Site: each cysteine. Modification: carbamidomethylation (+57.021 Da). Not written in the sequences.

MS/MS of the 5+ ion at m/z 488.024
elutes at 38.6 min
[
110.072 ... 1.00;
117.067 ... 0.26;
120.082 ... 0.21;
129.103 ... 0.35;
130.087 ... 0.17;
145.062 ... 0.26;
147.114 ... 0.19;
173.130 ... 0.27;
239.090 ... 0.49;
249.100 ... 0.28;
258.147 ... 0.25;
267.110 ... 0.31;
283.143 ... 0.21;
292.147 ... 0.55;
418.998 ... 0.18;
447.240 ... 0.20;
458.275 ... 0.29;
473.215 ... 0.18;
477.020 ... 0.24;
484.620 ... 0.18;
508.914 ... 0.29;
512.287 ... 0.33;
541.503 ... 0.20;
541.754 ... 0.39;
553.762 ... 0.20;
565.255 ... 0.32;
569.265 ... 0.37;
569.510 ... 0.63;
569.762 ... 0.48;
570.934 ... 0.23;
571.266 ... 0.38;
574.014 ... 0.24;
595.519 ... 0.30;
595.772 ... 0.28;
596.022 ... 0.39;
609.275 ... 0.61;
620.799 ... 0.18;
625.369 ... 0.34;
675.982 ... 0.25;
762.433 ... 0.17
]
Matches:
  GSEHSLDGEHFAM[Oxidation]EMHIVHEK | leaning, 80%
  GSEHSLDGEHFAMEM[Oxidation]HIVHEK | doubtful, 15%
From protein: Carbonic anhydrase 4 (CA4, P22748)
Marked peaks (first sequence): 110.072 H immonium | 117.067 a2 | 120.082 F immonium | 129.103 y1-H2O | 130.087 y1-NH3 | 145.062 b2 | 147.114 y1 | 249.100 int. EH-H2O | 258.147 y2-H2O | 267.110 int. EH | 447.240 y7^2+ | 484.620 prec-NH3^5+ | 508.914 y12^3+ | 512.287 y4 | 570.934 y14^3+ | 571.266 y14^3+ isotope | 609.275 y15^3+ | 620.799 y10^2+ | 625.369 y5 | 675.982 y17^3+ | 762.433 y6

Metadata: The sample was taken from Homo sapiens. For digestion, trypsin was used. The peptide ions were fragmented by HCD.